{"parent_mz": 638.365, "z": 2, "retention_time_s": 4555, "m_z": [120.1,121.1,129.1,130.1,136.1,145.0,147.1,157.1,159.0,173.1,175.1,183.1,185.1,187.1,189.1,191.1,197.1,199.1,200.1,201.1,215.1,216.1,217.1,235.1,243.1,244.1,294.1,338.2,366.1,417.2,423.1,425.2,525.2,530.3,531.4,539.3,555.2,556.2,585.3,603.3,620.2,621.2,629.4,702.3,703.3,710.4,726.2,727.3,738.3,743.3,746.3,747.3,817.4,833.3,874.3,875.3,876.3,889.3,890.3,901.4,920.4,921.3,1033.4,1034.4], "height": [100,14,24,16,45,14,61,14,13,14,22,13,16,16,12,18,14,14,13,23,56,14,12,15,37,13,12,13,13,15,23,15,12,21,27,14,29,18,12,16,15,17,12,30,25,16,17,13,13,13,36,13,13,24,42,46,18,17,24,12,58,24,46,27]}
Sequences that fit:
- EIISSPLLEFK: 99%
PTMs: none
Chemical formula: C60H98N12O18
Backbone bonds with an ion: 7 of 10
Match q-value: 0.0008
Protein match: D-serine dehydratase (A0A913WW87)
Position in protein: 156-166
Protein's organism: Exaiptasia diaphana
Neutral mass: 1274.715 Da
Stretches of unproven order: E1-I2, P6-L8
Assignments:
120.1,immonium F
147.1,y1
920.4,y8
215.1,a2
1033.4,y9
243.1,b2
746.3,y6
1034.4,y9+i
833.3,y7
921.3,y8+i
423.1,y3
530.3,b5
425.2,b4-18
417.2,y7^2
747.3,y6+i
338.2,b3-18
294.1,y2
629.4,prec-18^2

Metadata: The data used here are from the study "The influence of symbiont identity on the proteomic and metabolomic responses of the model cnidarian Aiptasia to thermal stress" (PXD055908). Species: Exaiptasia diaphana. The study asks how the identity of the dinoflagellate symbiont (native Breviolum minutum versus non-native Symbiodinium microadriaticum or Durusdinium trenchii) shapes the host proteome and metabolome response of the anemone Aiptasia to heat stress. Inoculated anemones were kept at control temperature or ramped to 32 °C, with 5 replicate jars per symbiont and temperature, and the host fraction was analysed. The proteins had been digested by trypsin. Mass spectrometer Orbitrap Fusion Lumos, fragmentation HCD. MS2 resolution: low (0.5 m/z tolerance).